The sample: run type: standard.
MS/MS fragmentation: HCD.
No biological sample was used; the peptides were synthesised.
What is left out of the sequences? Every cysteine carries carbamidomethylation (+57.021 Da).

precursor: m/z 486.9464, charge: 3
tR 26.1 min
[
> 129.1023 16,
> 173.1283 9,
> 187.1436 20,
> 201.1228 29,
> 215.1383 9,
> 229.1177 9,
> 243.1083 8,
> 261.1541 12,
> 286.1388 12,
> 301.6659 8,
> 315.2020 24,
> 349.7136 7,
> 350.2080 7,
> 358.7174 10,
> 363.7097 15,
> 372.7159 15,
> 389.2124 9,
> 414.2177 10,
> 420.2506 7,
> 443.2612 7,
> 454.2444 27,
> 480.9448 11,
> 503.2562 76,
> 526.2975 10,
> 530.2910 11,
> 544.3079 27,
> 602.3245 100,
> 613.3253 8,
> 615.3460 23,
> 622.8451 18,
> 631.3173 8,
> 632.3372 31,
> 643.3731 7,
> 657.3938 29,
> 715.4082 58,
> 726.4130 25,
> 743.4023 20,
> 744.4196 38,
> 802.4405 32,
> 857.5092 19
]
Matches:
* TLKSNLSLVNQNK (99%)
Modifications: none
Error: -1.9 ppm
Explained intensity: 74%
Bonds covered: 8 of 12
Explained peaks:
[
> 129.1023 16 [y1-H2O],
> 173.1283 9 [int(LS-CO)],
> 187.1436 20 [a2],
> 201.1228 29 [int(LS)],
> 215.1383 9 [b2],
> 229.1177 9 [none],
> 243.1083 8 [int(NQ)],
> 261.1541 12 [y2],
> 286.1388 12 [none],
> 301.6659 8 [y5^2+],
> 315.2020 24 [none],
> 349.7136 7 [none],
> 350.2080 7 [none],
> 358.7174 10 [none],
> 363.7097 15 [b7-H2O^2+],
> 372.7159 15 [b7^2+],
> 389.2124 9 [y3],
> 414.2177 10 [none],
> 420.2506 7 [b8-H2O^2+],
> 443.2612 7 [int(LKSN)],
> 454.2444 27 [none],
> 480.9448 11 [precursor-H2O^3+],
> 503.2562 76 [y4],
> 526.2975 10 [b5-H2O],
> 530.2910 11 [none],
> 544.3079 27 [b5],
> 602.3245 100 [y5],
> 613.3253 8 [none],
> 615.3460 23 [none],
> 622.8451 18 [y11^2+],
> 631.3173 8 [none],
> 632.3372 31 [none],
> 643.3731 7 [none],
> 657.3938 29 [b6],
> 715.4082 58 [y6],
> 726.4130 25 [b7-H2O],
> 743.4023 20 [none],
> 744.4196 38 [b7],
> 802.4405 32 [y7],
> 857.5092 19 [b8]
]